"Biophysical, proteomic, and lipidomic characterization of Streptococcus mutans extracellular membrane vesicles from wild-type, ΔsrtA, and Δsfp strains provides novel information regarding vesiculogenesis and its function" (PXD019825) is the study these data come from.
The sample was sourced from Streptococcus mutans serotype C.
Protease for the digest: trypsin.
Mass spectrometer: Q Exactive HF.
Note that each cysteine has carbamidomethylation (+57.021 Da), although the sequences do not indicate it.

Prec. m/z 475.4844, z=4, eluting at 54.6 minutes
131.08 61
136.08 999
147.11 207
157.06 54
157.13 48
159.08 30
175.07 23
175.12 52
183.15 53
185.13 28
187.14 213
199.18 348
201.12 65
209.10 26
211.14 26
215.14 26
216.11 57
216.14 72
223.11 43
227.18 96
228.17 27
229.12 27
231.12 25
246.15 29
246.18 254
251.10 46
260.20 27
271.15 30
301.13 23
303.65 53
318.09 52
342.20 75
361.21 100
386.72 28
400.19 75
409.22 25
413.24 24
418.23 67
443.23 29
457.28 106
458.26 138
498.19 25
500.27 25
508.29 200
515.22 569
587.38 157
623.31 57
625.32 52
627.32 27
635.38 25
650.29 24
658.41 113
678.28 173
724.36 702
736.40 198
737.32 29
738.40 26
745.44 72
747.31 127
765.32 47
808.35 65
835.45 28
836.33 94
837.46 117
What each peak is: 147.11 (y1); 260.20 (y2); 635.38 (y5); 386.72 (y6^2+); 251.10 (b2); 223.11 (a2); 318.09 (internal SDD); 136.08 (imm(Y))
Peptide call: YSDDYHAFKHDLFLK (prob. 90%)
Modified residues: none
Monoisotopic mass: 1897.8999 Da
Error: +4.5 ppm
Explained intensity: 21%
Cleavages seen: 5 of 14
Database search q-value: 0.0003
Protein match: Xaa-Pro dipeptidyl-peptidase (pepX, Q8DVS2)
Position in protein: 580-594
Species: Streptococcus mutans
Order not shown by the fragments: Y1-S2, D3-K9, D11-F13